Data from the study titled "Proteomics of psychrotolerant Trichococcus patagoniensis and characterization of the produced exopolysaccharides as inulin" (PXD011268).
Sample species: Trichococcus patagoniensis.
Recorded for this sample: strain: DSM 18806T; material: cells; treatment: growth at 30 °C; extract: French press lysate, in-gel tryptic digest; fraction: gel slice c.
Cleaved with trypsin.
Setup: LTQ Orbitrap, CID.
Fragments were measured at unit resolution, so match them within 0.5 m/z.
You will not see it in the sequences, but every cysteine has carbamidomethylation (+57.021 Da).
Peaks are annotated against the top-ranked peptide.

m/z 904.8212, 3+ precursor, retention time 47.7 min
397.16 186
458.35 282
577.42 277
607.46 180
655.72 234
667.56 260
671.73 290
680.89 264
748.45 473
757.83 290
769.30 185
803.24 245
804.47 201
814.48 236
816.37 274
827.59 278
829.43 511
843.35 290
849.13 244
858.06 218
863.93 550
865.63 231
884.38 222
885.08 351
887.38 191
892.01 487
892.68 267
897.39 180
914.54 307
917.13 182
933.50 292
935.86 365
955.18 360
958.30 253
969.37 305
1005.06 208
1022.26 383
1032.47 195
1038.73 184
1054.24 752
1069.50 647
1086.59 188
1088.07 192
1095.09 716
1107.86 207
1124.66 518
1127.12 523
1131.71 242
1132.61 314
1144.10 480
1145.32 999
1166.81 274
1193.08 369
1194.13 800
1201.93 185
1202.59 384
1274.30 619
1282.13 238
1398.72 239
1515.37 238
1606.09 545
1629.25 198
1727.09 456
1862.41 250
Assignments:
814.48: y6+
1069.50: y9+ +LAA
1144.10: y19++
667.56: b6+
1038.73: b9+ +NKE
757.83: b13++
914.54: b16++ +ELA
1145.32: b20++
1202.59: b21++ +L
1193.08: b21-H2O++
Assignment: ALIQQLNKENFNTELAAYDILYK 90%
Mods: none; Elemental formula: C124H194N30O38; Mass error: +9.1 ppm; Matched intensity: 19%; Cleavages seen: 9 of 22; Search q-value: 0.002; Source protein: trans-2-enoyl-CoA reductase (NAD(+)) (C8U37_11826, A0A2T5IEH6); Residues: 348-370; Taxon: Trichococcus patagoniensis; Residues whose order the peaks leave open: A1-Q4, Q5-L6, N7-E9, N10-T13, L15-A16, Y18-I20, Y22-K23